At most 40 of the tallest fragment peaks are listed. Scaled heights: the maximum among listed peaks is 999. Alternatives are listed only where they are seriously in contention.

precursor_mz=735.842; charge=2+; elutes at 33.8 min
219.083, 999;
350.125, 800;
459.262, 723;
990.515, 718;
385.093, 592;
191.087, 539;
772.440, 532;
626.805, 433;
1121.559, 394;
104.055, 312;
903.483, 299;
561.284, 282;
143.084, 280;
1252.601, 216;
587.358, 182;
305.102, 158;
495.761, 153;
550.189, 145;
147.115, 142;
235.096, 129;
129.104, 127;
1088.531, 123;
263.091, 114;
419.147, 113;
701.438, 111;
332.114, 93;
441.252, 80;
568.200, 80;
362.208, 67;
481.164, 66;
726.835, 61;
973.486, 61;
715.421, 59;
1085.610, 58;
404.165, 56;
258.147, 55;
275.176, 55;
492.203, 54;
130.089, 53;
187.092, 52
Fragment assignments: 147.115 is y1+ +K; 275.176 is y2+ +Q; 362.208 is y3+ +S; 459.262 is y4+ +P; 587.358 is y5+ +K; 715.421 is y6+ +Q; 772.440 is y7+ +G; 903.483 is y8+ +M; 990.515 is y9+ +S; 495.761 is y9++; 1121.559 is y10+ +M; 561.284 is y10++; 1252.601 is y11+ +M; 626.805 is y11++; 219.083 is b2+ +SM; 350.125 is b3+ +M; 481.164 is b4+ +M; 568.200 is b5+ +S; 129.104 is y1-H2O+; 130.089 is y1-NH3+; 258.147 is y2-NH3+; 441.252 is y4-H2O+; 973.486 is y9-NH3+; 332.114 is b3-H2O+; 550.189 is b5-H2O+; 191.087 is a2+; 726.835 is precursor-H2O++; 235.096 is int(MM-CO); 263.091 is int(MM); 404.165 is int(SMGQ); 104.055 is Imm-M
Proposed peptide: SMMMSMGQKPSQK
Est. probability: 0.99
Molecular formula: C58H103N17O19S4
Calculated mass: 1469.6499 Da
Intensity explained: 84%
Cleavages seen: 11 of 12
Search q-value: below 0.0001
Neutral mass: 1469.669 Da

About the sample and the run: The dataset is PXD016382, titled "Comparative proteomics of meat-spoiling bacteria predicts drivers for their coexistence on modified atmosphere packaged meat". The sample: material: bacterial cells; medium: meat simulation medium; time: exponential growth phase. The peptides result from digestion with trypsin. Fragmentation was carried out by HCD, with Q Exactive HF-X as the instrument.